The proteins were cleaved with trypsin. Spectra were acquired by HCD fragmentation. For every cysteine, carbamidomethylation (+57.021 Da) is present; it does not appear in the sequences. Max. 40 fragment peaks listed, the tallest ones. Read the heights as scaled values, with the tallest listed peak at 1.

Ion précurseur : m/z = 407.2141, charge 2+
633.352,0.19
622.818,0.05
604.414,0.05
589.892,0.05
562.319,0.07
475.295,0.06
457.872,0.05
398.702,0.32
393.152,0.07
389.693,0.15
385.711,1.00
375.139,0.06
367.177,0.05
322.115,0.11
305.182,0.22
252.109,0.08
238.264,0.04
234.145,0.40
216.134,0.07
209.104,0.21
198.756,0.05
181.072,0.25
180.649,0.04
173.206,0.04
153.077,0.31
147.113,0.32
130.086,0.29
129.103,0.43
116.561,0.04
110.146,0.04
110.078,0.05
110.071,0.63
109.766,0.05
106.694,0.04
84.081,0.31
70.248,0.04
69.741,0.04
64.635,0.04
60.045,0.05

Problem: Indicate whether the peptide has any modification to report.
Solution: Yes. On the peptide: carbamylation on the N-terminus.

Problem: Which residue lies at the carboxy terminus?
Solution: K, lysine.

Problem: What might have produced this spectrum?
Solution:
1) [+43.0058]-HASAVASK 0.99

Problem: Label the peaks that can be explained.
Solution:
60.05	Imm-S
84.08	Imm-K-NH3
110.07	Imm-H
129.10	y1-H2O
130.09	y1-NH3
147.11	y1
153.08	a1
181.07	b1
216.13	y2-H2O
234.15	y2
252.11	b2
305.18	y3
398.70	p-NH3++
562.32	y6
633.35	y7

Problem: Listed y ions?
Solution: y1, y2, y3, y6 and y7.

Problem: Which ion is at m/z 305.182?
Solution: The m/z 305.182 peak is y3, meaning the last 3 residues (ASK), charge 1+.

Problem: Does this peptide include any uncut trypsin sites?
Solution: Zero.